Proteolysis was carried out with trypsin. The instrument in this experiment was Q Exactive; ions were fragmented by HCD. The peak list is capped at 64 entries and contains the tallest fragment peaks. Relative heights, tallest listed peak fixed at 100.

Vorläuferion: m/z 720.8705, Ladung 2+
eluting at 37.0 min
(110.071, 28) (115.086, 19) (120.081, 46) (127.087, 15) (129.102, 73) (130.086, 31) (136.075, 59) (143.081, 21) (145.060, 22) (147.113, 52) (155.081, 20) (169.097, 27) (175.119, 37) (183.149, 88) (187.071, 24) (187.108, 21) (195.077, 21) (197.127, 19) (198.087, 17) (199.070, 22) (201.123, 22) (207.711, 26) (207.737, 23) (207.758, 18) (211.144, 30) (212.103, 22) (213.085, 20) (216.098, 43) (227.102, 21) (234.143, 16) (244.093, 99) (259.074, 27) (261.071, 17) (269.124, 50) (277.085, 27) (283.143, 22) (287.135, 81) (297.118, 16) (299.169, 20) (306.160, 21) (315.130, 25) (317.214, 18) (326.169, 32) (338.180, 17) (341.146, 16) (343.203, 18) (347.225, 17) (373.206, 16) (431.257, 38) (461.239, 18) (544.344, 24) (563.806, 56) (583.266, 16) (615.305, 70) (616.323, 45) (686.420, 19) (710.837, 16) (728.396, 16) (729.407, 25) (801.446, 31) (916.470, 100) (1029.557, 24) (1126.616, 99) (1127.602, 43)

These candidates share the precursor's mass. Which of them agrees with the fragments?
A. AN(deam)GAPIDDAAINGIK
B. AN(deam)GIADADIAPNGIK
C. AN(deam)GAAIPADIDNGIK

A fits best.

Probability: 98%
Annotated peaks: y1 = 147.113, y3 = 317.214, y4 = 431.257, y5 = 544.344, y7 = 686.420, y8 = 801.446, y9 = 916.470, y10 = 1029.557, y11 = 1126.616, y11^2 = 563.806, b2 = 187.071, b3 = 244.093, b4 = 315.130, y1-H2O = 129.102, y1-NH3 = 130.086, b4-H2O = 297.118, a3 = 216.098, a4 = 287.135, int(AIN) = 299.169, int(PID) = 326.169, int(N(deam)GAP) = 341.146